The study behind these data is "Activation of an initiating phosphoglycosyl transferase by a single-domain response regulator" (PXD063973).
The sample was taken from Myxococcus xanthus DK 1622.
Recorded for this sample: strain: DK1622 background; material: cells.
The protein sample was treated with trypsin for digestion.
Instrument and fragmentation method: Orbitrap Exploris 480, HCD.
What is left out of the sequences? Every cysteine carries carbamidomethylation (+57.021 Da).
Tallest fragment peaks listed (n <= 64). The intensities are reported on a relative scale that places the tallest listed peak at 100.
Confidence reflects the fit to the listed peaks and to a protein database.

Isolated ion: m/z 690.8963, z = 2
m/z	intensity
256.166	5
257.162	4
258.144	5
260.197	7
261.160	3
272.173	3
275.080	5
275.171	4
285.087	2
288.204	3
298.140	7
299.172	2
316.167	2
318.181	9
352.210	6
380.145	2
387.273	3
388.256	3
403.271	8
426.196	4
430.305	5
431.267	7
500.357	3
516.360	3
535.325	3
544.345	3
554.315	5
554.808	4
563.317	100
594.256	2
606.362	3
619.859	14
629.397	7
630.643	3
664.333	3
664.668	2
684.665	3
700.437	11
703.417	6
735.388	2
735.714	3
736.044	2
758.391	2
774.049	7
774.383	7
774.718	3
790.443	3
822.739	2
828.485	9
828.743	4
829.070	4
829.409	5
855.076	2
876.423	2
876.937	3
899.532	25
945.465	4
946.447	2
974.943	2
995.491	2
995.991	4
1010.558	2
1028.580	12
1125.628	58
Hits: {"AALPEAQAELVLR": "secure"}
PTMs: none
Chemical formula: C61H105N17O19
Explained intensity: 62%
Bond coverage: 10 of 12
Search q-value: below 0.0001
Protein match: Spermatogenesis-associated protein 20-like TRX domain-containing protein (MXAN_5954, Q1CZT2)
Residues: 348-360
Protein's organism: Myxococcus xanthus
Order taken from the database: L12-R13
What each peak is:
256.166  b3
288.204  y2
298.140  internal-PEA
387.273  y3
426.196  internal-PEAQ
500.357  y4
554.315  y10-H2O(2+)
554.808  y10-NH3(2+)
563.317  y10(2+)
619.859  y11(2+)
629.397  y5
664.333  b7-NH3
700.437  y6
828.485  y7
899.532  y8
1010.558  y9-H2O
1028.580  y9
1125.628  y10
Likely interfering peptide: NCYDTLTHDEERDVFASPAFLQK, charge 4, m/z 689.82; its peaks: b2 275.080, y2 275.171, y3 388.256, y4 535.325, y5 606.362, y6 703.417, y7 790.443